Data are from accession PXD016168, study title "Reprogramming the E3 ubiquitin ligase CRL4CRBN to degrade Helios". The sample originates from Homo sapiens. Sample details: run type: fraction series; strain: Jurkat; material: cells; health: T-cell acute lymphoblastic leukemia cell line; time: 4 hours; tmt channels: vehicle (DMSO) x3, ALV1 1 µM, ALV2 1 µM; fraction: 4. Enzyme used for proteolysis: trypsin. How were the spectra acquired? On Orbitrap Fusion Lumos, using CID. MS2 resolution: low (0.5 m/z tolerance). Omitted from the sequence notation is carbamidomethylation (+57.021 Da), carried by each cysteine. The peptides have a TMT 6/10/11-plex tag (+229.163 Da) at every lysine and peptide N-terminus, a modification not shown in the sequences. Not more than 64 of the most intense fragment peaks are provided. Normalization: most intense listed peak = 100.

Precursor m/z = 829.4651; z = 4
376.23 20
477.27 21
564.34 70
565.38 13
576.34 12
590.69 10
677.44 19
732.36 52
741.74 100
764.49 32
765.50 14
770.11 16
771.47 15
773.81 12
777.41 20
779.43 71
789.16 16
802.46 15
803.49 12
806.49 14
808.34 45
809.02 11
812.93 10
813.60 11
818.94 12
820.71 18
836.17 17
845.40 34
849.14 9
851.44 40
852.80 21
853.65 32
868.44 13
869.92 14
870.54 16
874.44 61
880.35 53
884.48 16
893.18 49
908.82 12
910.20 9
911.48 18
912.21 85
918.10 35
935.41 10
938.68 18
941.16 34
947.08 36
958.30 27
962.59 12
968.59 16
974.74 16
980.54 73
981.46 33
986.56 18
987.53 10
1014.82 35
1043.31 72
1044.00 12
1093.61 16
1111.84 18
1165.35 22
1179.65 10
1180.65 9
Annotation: y1 = 376.23, y2 = 477.27, y3 = 564.34, y3 13C = 565.38, y4 = 677.44, b19 3+ = 741.74, y5 = 764.49, y5 13C = 765.50, b5 = 771.47, y20 3+ = 777.41, b20 3+ = 779.43, b12 2+ = 789.16, b21 3+ or b13-H2O 2+ = 808.34, b22 3+ = 851.44, y15 2+ = 869.92, b23 3+ = 880.35, b24 3+ = 918.10, y16 2+ = 938.68, b25 3+ = 947.08, b16 2+ = 958.30, b7-H2O = 968.59, y7 = 980.54, y7 13C = 981.46, b7 = 986.56, b7 13C = 987.53, b17 2+ = 1014.82, b18 2+ = 1043.31, y8 = 1093.61, b19 2+ = 1111.84, y20 2+ = 1165.35, b9-NH3 = 1179.65, b9-NH3 13C = 1180.65
Best hit: LIESVSQPLENHGAPIIGHISESLSTK (confident)
Theoretical neutral mass: 3313.8288 Da
Precursor mass error: +0.8 ppm
Bonds covered: 14 of 26
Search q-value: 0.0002
Protein: KAT8 regulatory NSL complex subunit 1 (KANSL1, Q7Z3B3)
Stretches of unproven order: L1-V5, S6-Q7, P8-N11, G13-I16, S21-E22